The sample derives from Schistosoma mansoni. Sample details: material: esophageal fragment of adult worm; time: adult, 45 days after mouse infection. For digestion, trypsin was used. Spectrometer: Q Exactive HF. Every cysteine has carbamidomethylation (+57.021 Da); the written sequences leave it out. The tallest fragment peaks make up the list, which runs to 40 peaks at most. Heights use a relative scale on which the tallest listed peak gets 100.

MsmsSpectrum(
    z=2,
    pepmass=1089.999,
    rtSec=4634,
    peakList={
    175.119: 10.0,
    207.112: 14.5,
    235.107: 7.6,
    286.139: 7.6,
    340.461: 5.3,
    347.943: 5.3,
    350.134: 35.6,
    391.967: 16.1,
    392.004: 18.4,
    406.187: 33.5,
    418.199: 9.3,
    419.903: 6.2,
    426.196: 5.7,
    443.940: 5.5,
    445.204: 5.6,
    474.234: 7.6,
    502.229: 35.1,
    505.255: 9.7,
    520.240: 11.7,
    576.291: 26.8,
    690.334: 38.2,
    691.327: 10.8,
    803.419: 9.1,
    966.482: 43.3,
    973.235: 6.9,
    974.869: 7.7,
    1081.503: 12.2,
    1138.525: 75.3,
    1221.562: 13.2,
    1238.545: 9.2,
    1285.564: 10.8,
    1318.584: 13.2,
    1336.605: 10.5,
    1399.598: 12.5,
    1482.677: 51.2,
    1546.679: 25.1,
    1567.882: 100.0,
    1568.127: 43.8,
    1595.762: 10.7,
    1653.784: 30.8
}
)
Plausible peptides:
  SFDLGIFNM(+15.99)GDYINAVCAR, probability 0.99
Formula: C95H143N25O30S2
Monoisotopic mass: 2177.9874 Da
Bonds covered: 15 of 18
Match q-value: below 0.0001
From protein: Alpha-1,4 glucan phosphorylase (A0A3Q0KNL7)
Location: 250-268
Organism: Schistosoma mansoni
Measured neutral mass: 2177.983 Da
Peak annotations: 175.119 y1 | 207.112 a2 | 235.107 b2 | 286.139 int(DLG) | 350.134 b3 | 406.187 y3 | 445.204 b4-H2O | 502.229 b5-H2O | 505.255 y4 | 520.240 b5 | 576.291 y5 | 690.334 y6 | 803.419 y7 | 966.482 y8 | 1081.503 y9 | 1138.525 y10 | 1221.562 y11-CH4SO | 1285.564 y11 | 1399.598 y12 | 1482.677 y13-CH4SO | 1546.679 y13 | 1595.762 y14-CH4SO